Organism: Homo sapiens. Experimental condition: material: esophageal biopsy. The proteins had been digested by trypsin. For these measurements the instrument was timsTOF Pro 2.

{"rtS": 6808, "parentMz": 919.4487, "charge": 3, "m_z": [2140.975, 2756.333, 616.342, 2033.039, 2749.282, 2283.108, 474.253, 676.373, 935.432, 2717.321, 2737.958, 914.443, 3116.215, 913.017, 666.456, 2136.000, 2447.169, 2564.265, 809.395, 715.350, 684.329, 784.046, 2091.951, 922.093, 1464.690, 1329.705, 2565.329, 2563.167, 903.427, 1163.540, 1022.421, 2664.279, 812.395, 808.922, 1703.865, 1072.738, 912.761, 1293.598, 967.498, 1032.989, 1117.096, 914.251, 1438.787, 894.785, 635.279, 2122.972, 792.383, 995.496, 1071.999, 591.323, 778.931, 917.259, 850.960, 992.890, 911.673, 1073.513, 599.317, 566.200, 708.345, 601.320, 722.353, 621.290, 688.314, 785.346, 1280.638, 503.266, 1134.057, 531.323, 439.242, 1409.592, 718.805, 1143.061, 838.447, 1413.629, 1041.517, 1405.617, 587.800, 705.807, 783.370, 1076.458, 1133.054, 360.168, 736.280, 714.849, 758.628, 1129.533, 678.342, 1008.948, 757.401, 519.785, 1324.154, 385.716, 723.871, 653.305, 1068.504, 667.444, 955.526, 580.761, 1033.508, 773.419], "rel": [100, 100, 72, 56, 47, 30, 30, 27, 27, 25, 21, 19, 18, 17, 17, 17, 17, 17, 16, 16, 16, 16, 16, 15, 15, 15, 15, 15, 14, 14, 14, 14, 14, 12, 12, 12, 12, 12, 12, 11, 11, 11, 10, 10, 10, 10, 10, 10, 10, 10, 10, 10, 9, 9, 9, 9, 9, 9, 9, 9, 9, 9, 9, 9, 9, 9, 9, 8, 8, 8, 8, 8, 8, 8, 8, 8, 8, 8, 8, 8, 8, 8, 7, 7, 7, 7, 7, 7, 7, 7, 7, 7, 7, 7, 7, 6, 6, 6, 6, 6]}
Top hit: M[Oxidation]KNLIPFDQM[Oxidation]TIEDLNEAFPETK
P(correct): 90%
Not ruled out: n/a
Theoretical neutral mass: 2755.3085 Da
Error: +5.7 ppm
Share of listed intensity explained: 31%
Backbone bonds with an ion: 7 of 22
Protein: ATP synthase peripheral stalk subunit d, mitochondrial (ATP5PD, O75947)
Species: Homo sapiens
Observed mass: 2755.324 Da
Marked peaks: y4 = 474.253; y8 = 935.432; y10 = 1163.540; y18 = 2140.975; b4 = 503.266; b5 = 616.342; b17^2 = 1032.989; b18 = 2136.000; b18^2 = 1068.504; b19 = 2283.108; y18-H2O = 2122.972; b5-NH3 = 599.317; b12-H2O^2 = 723.871; b19-H2O^2 = 1133.054; p = 2756.333